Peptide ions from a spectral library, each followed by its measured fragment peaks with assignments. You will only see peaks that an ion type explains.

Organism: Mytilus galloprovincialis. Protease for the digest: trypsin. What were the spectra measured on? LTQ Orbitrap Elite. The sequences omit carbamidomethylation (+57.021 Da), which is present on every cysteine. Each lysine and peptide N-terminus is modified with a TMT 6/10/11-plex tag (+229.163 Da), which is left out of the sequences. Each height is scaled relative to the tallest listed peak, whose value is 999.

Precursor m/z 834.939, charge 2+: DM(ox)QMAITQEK
230.170	890	whole tag
317.202	415	a1
345.198	488	b1
376.275	271	y1
428.235	194	b2-CH4SO
505.318	143	y2
556.292	340	b3-CH4SO
620.295	85	b3
633.377	268	y3
687.331	412	b4-CH4SO
734.425	999	y4
751.332	134	b4
758.371	866	b5-CH4SO
794.376	84	a5
822.367	225	b5
847.512	323	y5
871.454	554	b6-CH4SO
918.541	271	y6
1049.584	261	y7
1100.559	141	b8-CH4SO
1177.641	187	y8
Reliability: 99%

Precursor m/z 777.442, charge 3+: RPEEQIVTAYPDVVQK
136.076	467	imm Y
213.087	461	internal PD
230.170	310	whole tag
312.156	188	internal PDV
376.150	98	internal YPD
376.276	404	y1
386.272	78	b1
411.225	50	internal PDVV
486.326	78	y2-H2O
487.310	54	y2-NH3
504.335	693	y2
603.403	664	y3
702.475	212	y4
741.407	63	b4
817.495	161	y5
869.468	323	b5
897.525	111	y6-NH3
914.552	999	y6
954.554	267	a6
982.557	323	b6
1077.616	148	y7
1081.621	154	b7
1148.643	87	y8
1182.664	92	b8
1225.710	671	a9
1253.701	529	b9
1388.781	838	a10
1416.766	126	b10
1417.760	134	b10 13C
1628.839	115	b12
Reliability: 99%

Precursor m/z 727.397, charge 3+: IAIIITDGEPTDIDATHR
102.055	69	imm E
110.071	42	imm H
171.113	44	internal PT-CO
175.119	101	y1
199.108	41	internal PT
217.082	95	internal TD
230.170	98	whole tag
274.104	76	internal TDG
314.135	82	internal PTD
315.260	67	a1
343.256	78	b1
413.226	42	y3
414.291	389	b2
484.263	254	y4
499.380	90	a3
527.376	825	b3
599.290	156	y5
612.465	72	a4
640.459	999	b4
712.373	295	y6
753.543	300	b5
827.403	177	y7
928.449	432	y8
969.616	80	b7
1025.500	769	y9
1155.678	83	b9
Reliability: 99%

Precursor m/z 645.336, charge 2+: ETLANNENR
102.054	150	imm E
112.087	125	imm R-NH3
175.119	691	y1
230.170	801	whole tag
272.135	358	y2-NH3
289.162	608	y2
331.218	386	a1
358.136	84	internal NNE
359.213	527	b1
400.218	61	internal TLAN
401.177	45	y3-NH3
418.202	65	y3
432.265	234	a2
460.260	656	b2
515.221	129	y4-NH3
532.248	212	y4
545.350	192	a3
555.334	86	b3-H2O
573.344	999	b3
629.263	146	y5-NH3
700.297	74	y6-NH3
717.328	285	y6
730.428	84	a5
758.425	863	b5
813.382	55	y7-NH3
830.413	396	y7
844.472	115	a6
872.469	618	b6
913.453	78	y8-H2O
914.433	67	y8-NH3
931.460	959	y8
973.515	257	a7
1001.508	198	b7
1289.665	344	parent
Reliability: 99%

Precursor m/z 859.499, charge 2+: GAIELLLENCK
230.170	999	whole tag
330.234	186	a2
376.277	239	y1
471.314	292	b3
536.308	233	y2
600.357	594	b4
650.353	255	y3
713.438	600	b5
779.399	201	y4
826.525	581	b6
892.476	351	y5
Reliability: 99%